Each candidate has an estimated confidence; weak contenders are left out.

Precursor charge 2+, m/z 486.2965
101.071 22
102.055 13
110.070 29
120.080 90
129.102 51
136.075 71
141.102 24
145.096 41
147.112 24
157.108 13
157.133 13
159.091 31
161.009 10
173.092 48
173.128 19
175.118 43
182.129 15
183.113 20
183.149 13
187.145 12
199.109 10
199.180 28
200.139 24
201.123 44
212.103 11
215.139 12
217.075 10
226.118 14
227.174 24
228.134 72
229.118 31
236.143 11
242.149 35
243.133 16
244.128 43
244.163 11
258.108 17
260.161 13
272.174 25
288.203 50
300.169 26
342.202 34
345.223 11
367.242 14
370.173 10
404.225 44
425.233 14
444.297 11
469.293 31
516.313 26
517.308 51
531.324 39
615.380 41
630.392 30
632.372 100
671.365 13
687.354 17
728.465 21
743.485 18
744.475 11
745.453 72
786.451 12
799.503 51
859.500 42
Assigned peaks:
y1 +R: 175.118
y2 +L: 288.203
y4 +ID: 516.313
y5 +V: 615.380
y6 +L: 728.465
y7 +A: 799.503
b2 +TA: 173.092
b3 +A: 244.128
y1-H2O: 157.108
b3-H2O: 226.118
a2: 145.096
internal IDL: 342.202
Rank 1: TAALVIDLR
Conf.: almost certain
Chemical formula: C43H78N12O13 | Calculated monoisotopic mass: 970.5811 Da | Backbone bonds with an ion: 6 of 8 | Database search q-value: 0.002 | Taxon: Homo sapiens | Observed mass: 970.578 Da | Specificity: one end was not made by the enzyme

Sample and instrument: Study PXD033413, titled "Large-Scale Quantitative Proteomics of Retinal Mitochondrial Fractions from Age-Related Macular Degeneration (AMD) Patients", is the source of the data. The origin of the sample is Homo sapiens. Sample details: material: retinal pigment epithelium, organelle-enriched fraction; clinical group: early AMD (Minnesota Grading System stage 2). Protease: trypsin. MS used: Orbitrap Fusion Lumos.